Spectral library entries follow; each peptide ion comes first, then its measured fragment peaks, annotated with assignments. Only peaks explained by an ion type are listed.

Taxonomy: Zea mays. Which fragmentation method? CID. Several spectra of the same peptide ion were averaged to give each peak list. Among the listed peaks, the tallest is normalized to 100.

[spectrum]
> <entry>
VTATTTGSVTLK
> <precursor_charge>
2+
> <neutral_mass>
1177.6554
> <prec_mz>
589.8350
1079.57: 34% "y11";
1061.57: 7% "y11-18";
978.53: 100% "y10";
960.52: 10% "y10-18";
907.50: 92% "y9";
806.45: 85% "y8";
705.40: 80% "y7";
701.34: 5% "b8-18";
604.36: 38% "y6";
580.82: 20% "prec-18^2";
531.29: 19% "y11-18^2";
480.76: 9% "y10-18^2";
474.24: 11% "b5";
456.23: 11% "b5-18";
373.20: 6% "b4";
361.24: 10% "y3";
254.15: 9% "b3-18"
Confidence: 99%

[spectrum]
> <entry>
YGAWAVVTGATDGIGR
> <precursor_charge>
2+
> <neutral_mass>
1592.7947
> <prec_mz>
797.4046
1116.59: 37% "y12";
1045.55: 56% "y11";
946.48: 99% "y10";
905.44: 7% "b9";
847.42: 100% "y9";
830.41: 10% "b8-18";
788.39: 9% "prec-18^2";
746.37: 70% "y8";
689.35: 20% "y7";
651.83: 9% "y13^2";
648.30: 55% "b6";
620.31: 27% "a6";
618.31: 17% "y6";
549.24: 51% "b5";
521.24: 20% "a5";
517.27: 8% "y5";
478.20: 20% "b4";
450.21: 20% "a4";
402.24: 12% "y4";
386.18: 14% "int. GAWA";
357.19: 6% "int. WAV";
292.12: 11% "b3"
Confidence: 99%

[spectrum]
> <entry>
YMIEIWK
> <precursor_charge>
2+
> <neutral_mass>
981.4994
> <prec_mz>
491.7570
819.43: 66% "y6";
688.39: 100% "y5";
575.31: 31% "y4";
557.30: 5% "y4-18";
487.25: 8% "int. MIEI";
446.27: 4% "y3";
374.17: 11% "int. MIE";
333.18: 23% "y2";
315.18: 4% "y2-18";
295.10: 9% "b2";
267.11: 22% "a2"
Confidence: 99%

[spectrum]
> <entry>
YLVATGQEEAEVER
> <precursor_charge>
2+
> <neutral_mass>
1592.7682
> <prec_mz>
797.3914
1317.61: 23% "y12";
1218.54: 76% "y11";
1147.51: 71% "y10";
1046.46: 100% "y9";
989.44: 27% "y8";
861.38: 52% "y7";
788.87: 41% "prec-17^2";
788.37: 33% "prec-18^2";
732.34: 36% "y6";
659.31: 59% "y12^2";
650.30: 23% "y12-18^2";
609.77: 22% "y11^2";
603.30: 27% "y5";
574.26: 23% "y10^2";
548.30: 29% "b5";
532.26: 19% "y4";
447.25: 30% "b4";
376.22: 50% "b3";
277.15: 56% "b2";
249.15: 34% "a2"
Confidence: 99%